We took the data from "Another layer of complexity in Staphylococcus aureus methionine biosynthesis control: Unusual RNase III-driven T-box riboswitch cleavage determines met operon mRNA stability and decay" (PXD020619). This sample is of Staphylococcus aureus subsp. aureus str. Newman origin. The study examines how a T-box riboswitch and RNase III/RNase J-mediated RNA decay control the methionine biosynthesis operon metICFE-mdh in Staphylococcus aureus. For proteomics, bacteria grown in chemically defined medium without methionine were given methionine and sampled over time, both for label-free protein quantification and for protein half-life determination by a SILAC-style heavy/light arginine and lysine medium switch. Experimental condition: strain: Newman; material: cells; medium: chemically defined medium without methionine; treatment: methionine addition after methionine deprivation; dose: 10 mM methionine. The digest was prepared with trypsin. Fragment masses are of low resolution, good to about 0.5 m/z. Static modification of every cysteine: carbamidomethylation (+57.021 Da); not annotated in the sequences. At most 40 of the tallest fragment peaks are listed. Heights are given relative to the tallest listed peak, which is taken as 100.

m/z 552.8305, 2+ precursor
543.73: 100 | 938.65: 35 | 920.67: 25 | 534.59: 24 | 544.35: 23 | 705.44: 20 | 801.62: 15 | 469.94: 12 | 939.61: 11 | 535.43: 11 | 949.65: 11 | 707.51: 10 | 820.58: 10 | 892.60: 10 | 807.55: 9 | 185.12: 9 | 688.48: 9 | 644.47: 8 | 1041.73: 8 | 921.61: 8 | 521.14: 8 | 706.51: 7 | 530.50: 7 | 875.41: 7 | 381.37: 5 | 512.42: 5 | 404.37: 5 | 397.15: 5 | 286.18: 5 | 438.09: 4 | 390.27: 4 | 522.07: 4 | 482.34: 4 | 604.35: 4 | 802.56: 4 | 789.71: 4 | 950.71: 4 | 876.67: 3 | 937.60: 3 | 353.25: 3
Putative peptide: R[+10.0083]HLLNYLR[+10.0083] [99%]
PTMs: a heavy SILAC label on R1 and a heavy SILAC label on R8 | Monoisotopic mass: 1103.6467 Da | Error: -0.2 ppm | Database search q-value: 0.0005 | Source protein: Small ribosomal subunit protein uS15 (rpsO, A6QGH2) | Location: 64-71 | Taxon: Staphylococcus aureus | Neutral mass: 1103.646 Da | Order taken from the database: none
Ions assigned:
mz,ion
185.12,y1
688.48,y5
801.62,y6
938.65,y7
469.94,y7++
530.50,b4
644.47,b5
807.55,b6
404.37,b6++
920.67,b7
286.18,b2-H2O
512.42,b4-H2O
892.60,a7
543.73,precursor-H2O++
802.56,y6 iso1
939.61,y7 iso1